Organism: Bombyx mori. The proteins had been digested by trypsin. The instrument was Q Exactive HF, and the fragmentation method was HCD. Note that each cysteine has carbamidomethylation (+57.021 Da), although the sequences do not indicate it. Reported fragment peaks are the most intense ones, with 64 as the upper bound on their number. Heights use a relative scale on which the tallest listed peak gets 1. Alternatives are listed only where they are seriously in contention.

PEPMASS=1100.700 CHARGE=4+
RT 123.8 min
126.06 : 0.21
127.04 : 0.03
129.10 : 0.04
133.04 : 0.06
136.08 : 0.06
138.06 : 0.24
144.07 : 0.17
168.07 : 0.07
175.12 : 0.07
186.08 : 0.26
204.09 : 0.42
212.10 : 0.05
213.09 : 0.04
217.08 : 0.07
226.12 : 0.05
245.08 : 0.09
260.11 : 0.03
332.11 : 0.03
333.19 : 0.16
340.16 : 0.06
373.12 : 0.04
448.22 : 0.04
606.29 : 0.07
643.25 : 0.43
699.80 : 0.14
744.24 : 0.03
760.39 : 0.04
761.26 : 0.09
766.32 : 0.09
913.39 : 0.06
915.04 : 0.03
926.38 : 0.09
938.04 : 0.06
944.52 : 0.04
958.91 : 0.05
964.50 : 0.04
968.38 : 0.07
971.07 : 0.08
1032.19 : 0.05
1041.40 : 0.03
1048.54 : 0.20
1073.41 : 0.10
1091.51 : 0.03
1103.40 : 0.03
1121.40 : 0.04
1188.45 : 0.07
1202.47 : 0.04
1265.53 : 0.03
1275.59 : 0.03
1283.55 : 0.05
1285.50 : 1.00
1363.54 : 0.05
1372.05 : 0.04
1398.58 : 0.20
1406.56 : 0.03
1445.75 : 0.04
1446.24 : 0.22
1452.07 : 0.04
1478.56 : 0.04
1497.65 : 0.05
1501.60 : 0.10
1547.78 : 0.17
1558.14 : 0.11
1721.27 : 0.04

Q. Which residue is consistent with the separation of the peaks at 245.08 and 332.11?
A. Here the gap is 87.03, a match for serine (S) with its residue mass of 87.03.

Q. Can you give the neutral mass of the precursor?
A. Multiplying (m/z − 1.00728) by 4 gives a neutral mass of 4398.771 Da.

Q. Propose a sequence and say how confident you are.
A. DESDENACTVELDPNRAPDCDPNQCVLPDCFCSADGTR
Conf.: confident, 99%
Alternative assignments: n/a

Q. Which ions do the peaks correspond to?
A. [(133.04, "imm(C(cam))"), (175.12, "y1"), (212.10, "int PN"), (213.09, "int DP"), (217.08, "a2"), (245.08, "b2"), (260.11, "int CV"), (332.11, "b3"), (333.19, "y3"), (340.16, "int PNQ"), (373.12, "int PDC"), (448.22, "y4"), (606.29, "y6"), (643.25, "y11^2"), (699.80, "y12^2"), (744.24, "b7-17"), (761.26, "b7"), (766.32, "y7"), (913.39, "y8"), (958.91, "b17^2"), (1073.41, "y9"), (1103.40, "b10-18"), (1121.40, "b10"), (1188.45, "y10"), (1202.47, "b21^2"), (1285.50, "y11"), (1363.54, "b12"), (1372.05, "b24^2"), (1398.58, "y12"), (1452.07, "b25^2"), (1478.56, "b13"), (1497.65, "y13"), (1501.60, "b26^2"), (1558.14, "b27^2")]

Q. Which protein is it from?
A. Very low-density lipoprotein receptor isoform 3 (Q1HQA4), residues 151 to 188; it is shared, with other genes numbering 1.

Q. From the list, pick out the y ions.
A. y1, y3, y4, y6, y7, y8, y9, y10, y11, y12 and y13.